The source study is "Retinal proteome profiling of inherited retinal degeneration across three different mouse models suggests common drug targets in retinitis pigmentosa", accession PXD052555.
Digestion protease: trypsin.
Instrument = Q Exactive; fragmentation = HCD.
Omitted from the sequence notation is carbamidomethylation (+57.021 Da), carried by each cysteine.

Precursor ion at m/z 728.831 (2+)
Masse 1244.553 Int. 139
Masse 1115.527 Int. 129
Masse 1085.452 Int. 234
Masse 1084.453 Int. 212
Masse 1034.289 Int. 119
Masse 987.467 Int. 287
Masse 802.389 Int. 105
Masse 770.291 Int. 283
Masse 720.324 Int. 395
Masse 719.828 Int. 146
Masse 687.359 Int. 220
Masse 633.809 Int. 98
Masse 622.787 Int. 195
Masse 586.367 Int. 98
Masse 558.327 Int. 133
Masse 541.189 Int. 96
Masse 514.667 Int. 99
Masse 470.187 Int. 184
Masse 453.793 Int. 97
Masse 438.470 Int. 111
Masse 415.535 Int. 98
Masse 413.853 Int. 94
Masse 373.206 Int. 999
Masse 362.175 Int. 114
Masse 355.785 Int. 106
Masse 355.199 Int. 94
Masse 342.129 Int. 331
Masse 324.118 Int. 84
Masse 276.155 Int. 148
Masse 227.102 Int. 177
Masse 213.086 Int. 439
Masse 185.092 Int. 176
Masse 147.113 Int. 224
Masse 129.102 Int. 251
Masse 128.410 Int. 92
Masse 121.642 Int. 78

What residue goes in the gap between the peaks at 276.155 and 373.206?
The gap amounts to 97.051; the matching residue is proline (P) at residue mass 97.053.

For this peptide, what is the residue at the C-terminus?
Lysine (K).

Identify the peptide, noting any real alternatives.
{"PDEQGQDEGKPEK": "99%"}

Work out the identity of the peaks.
y1-H2O 129.102
y1 147.113
a2 185.092
b2 213.086
internal PE 227.102
y2 276.155
b3-H2O 324.118
b3 342.129
y3-H2O 355.199
y3 373.206
b4 470.187
y5 558.327
y11++ 622.787
y6 687.359
precursor-H2O++ 719.828
precursor-NH3++ 720.324
b7 770.291
y7 802.389
y9 987.467
b10 1084.453
b10 M+1 1085.452
y10 1115.527
y11 1244.553